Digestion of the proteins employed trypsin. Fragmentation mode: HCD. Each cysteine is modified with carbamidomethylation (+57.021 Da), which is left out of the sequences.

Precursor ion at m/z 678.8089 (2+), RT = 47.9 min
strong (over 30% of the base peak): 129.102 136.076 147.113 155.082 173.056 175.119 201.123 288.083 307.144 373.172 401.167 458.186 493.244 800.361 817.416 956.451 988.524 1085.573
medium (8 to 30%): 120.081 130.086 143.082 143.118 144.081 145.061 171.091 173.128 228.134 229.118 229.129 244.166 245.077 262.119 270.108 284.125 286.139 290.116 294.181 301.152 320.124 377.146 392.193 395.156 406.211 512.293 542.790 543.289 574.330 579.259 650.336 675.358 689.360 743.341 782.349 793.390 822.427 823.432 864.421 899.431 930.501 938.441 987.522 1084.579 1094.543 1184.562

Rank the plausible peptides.
  (+43.01)-EDIGVGSYSVCK - confident, 99%

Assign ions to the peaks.
147.113 is y1, 307.144 is y2, 406.211 is y3, 493.244 is y4, 743.341 is y6, 800.361 is y7, 899.431 is y8, 956.451 is y9, 1184.562 is y11, 173.056 is b1, 288.083 is b2, 401.167 is b3, 458.186 is b4, 129.102 is y1-H2O, 130.086 is y1-NH3, 290.116 is y2-NH3, 782.349 is y7-H2O, 938.441 is y9-H2O, 145.061 is a1, 373.172 is a3, 201.123 is internal-DI-CO, 229.118 is internal-DI, 286.139 is internal-DIG, 301.152 is internal-GVGS, 395.156 is internal-GSYS, 136.076 is Imm-Y

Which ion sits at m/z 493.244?
m/z 493.244 is due to y4, that is, the last 4 residues (SVCK), charge 1+.